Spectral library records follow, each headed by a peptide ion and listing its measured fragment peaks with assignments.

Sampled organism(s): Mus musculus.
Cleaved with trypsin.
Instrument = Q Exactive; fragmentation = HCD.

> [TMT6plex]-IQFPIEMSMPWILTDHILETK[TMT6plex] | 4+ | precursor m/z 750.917
101.071 0.04 <Q immonium>
102.055 0.14 <E immonium>
104.053 0.41 <M immonium>
110.071 0.35 <H immonium>
120.081 0.38 <F immonium>
125.071 0.16
136.075 0.11
159.091 0.21 <W immonium>
167.081 0.05
183.149 0.16 <internal-PI-CO>
201.069 0.05 <internal-MS-H2O>
211.143 0.09 <internal-PI>
219.079 0.05 <internal-MS>
223.155 0.05 <internal-HI-CO>
230.170 0.37 <tag ion>
243.079 0.07
248.180 0.22
251.150 0.05 <internal-HI>
253.092 0.05 <internal-DH>
256.143 0.28 <internal-PW-CO>
272.175 0.07
284.138 0.65 <internal-PW>
309.693 0.05
312.100 0.13
315.258 0.07 <a1>
330.111 0.10
340.186 0.15 <internal-PIE>
343.253 0.15 <b1>
354.140 0.08 <internal-TDH>
358.219 0.17
376.275 0.39 <y1>
397.222 0.24 <internal-PWI>
467.223 0.08 <internal-LTDH>
471.312 0.57 <b2>
477.322 0.29 <y2>
489.359 0.06
510.306 0.05 <internal-PWIL>
515.338 0.05
552.313 0.05
580.308 0.09
590.384 0.15 <a3>
606.364 0.24 <y3>
618.380 1.00 <b3>
649.877 0.06 <y9++>
651.402 0.05
706.420 0.06 <y10++>
715.431 0.06 <b4>
719.448 0.49 <y4>
726.380 0.05 <internal-PWILTD>
799.961 0.05
800.521 0.05 <a5>
828.516 0.28 <b5>
832.531 0.17 <y5>
847.985 0.11 <y12++>
848.486 0.14 <y12++ isotope>
863.436 0.07
957.558 0.31 <b6>
969.590 0.15 <y6>
1084.617 0.07 <y7>
1089.602 0.04
1157.620 0.09 <b8-H2O>
1175.632 0.05 <b8>
1185.665 0.10 <y8>
1298.749 0.08 <y9>
P(correct): 0.90

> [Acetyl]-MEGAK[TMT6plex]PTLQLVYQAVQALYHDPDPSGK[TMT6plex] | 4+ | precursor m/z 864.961
101.071 0.10 <Q immonium>
102.055 0.10 <E immonium>
104.053 0.07 <M immonium>
110.071 0.19 <H immonium>
120.081 0.19
136.075 0.31 <Y immonium>
146.063 0.11 <a1>
171.112 0.07 <internal-AV>
174.058 0.16 <b1>
181.097 0.17 <internal-PT-H2O>
199.107 0.13 <internal-PT>
200.102 0.09 <internal-QA>
230.170 0.53 <tag ion>
242.149 0.11 <internal-LQ>
248.180 0.13
253.092 0.18 <internal-HD>
292.128 0.16 <internal-YQ>
294.179 0.09 <internal-PTL-H2O>
299.170 0.12 <internal-QAV>
301.129 0.07 <internal-YH>
303.100 0.09 <b2>
309.194 0.10 <y4++>
312.191 0.08 <internal-PTL>
313.243 0.07
329.217 0.08
330.269 0.07
340.186 0.05
360.121 0.14 <b3>
363.165 0.12 <internal-YQA>
370.207 0.07 <internal-AVQA>
376.275 0.15 <y1>
394.711 0.07 <b5++>
411.243 0.08
416.155 0.09 <internal-YHD>
433.296 0.13 <y2>
440.249 0.30 <internal-PTLQ>
462.234 0.05 <internal-VYQA>
467.783 0.05
486.322 0.12 <internal-GAK[TMT6plex]>
490.322 0.05
507.315 0.07
520.328 0.12 <y3>
527.807 0.07
553.333 0.05 <internal-PTLQL>
599.285 0.06
615.365 0.07 <internal-EGAK[TMT6plex]>
617.380 1.00 <y4>
647.811 0.22
670.874 0.12 <b10++>
760.421 0.11 <a5>
788.415 0.77 <b5>
821.474 0.19
829.459 0.52 <y6>
934.557 0.06
944.485 0.12 <y7>
986.514 0.08 <b7>
1005.594 0.10
1081.542 0.09 <y8>
1099.600 0.10 <b8>
1197.562 0.05
1227.658 0.15 <b9>
1244.608 0.06 <y9>
1294.615 0.10
1340.744 0.06 <b10>
P(correct): 0.99

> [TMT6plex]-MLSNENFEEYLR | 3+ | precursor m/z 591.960
102.055 0.31 <E immonium>
103.054 0.04
110.071 0.18
112.087 0.04 <R-NH3 immonium>
115.087 0.05
116.071 0.04
120.081 1.00 <F immonium>
136.075 0.32 <Y immonium>
156.113 0.06
158.092 0.09 <y1-NH3>
159.091 0.05
175.119 0.45 <y1>
202.082 0.03 <internal-SN>
226.082 0.07 <internal-NE-H2O>
230.170 0.37 <tag ion>
234.123 0.04
244.092 0.04 <internal-NE>
245.092 0.04
248.180 0.32
249.123 0.05 <internal-FE-CO>
249.159 0.07 <internal-YL-CO>
259.092 0.08 <internal-EE>
265.118 0.05 <internal-EY-CO>
271.176 0.12 <y2-NH3>
273.212 0.06
277.117 0.07 <internal-FE>
277.154 0.04 <internal-YL>
288.202 0.11 <y2>
293.113 0.04 <internal-EY>
328.128 0.06
333.215 0.11 <a1>
361.210 0.46 <b1>
376.275 0.12
406.160 0.03 <internal-FEE>
423.259 0.03
425.144 0.04
434.239 0.05 <y3-NH3>
446.299 0.07 <a2>
451.265 0.25 <y3>
473.328 0.06
474.294 0.48 <b2>
491.788 0.04
512.177 0.03
533.331 0.03 <a3>
543.315 0.16 <b3-H2O>
560.319 0.03
561.326 0.27 <b3>
562.293 0.06 <y4-H2O>
578.349 0.05
580.308 0.36 <y4>
647.373 0.08 <a4>
657.357 0.06 <b4-H2O>
673.327 0.03
675.368 0.30 <b4>
691.338 0.11 <y5-H2O>
709.350 0.28 <y5>
776.416 0.09 <a5>
804.410 0.19 <b5>
856.417 0.17 <y6>
890.459 0.03 <a6>
901.427 0.04 <b6-NH3>
918.453 0.10 <b6>
953.433 0.05 <y7-NH3>
970.461 0.08 <y7>
P(correct): 0.99

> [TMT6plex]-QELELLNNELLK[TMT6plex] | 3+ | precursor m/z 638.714
102.055 0.10 <E immonium>
110.071 0.03
173.149 0.02
184.071 0.04
185.055 0.02
195.039 0.02
197.128 0.03
199.180 0.05 <internal-LL-CO>
201.098 0.02 <internal-NN-CO>
212.066 0.08
215.138 0.02 <internal-EL-CO>
216.097 0.03 <internal-NE-CO>
226.081 0.06 <internal-NE-H2O>
227.175 0.02 <internal-LL>
228.134 0.06 <internal-LN>
229.092 0.11 <internal-NN>
230.169 0.27 <tag ion>
243.133 0.03 <internal-EL>
244.092 0.08 <internal-NE>
248.180 0.04
300.680 0.02
323.097 0.02
324.082 0.04
325.150 0.03
330.233 0.02 <a1>
341.108 0.07
357.176 0.02 <internal-NEL>
358.135 0.07 <internal-NNE>
358.228 0.10 <b1>
365.201 0.02
375.271 0.02
376.275 0.70 <y1>
409.170 0.03
421.744 0.02
426.197 0.02
437.165 0.02
454.192 0.02
459.276 0.03 <a2>
487.270 0.28 <b2>
488.355 0.02
489.358 0.71 <y2>
534.815 0.03
572.359 0.03 <a3>
592.327 0.02
600.353 0.25 <b3>
602.442 0.34 <y3>
648.336 0.02
656.849 0.03
701.401 0.10 <a4>
713.474 0.03 <y4-H2O>
728.392 0.03
729.395 1.00 <b4>
731.484 0.07 <y4>
796.474 0.02
814.484 0.07 <a5>
824.468 0.04 <b5-H2O>
841.480 0.02
842.479 0.58 <b5>
845.527 0.05 <y5>
927.569 0.02 <a6>
942.543 0.04 <y6-NH3>
955.563 0.14 <b6>
959.569 0.03 <y6>
1069.606 0.05 <b7>
P(correct): 0.99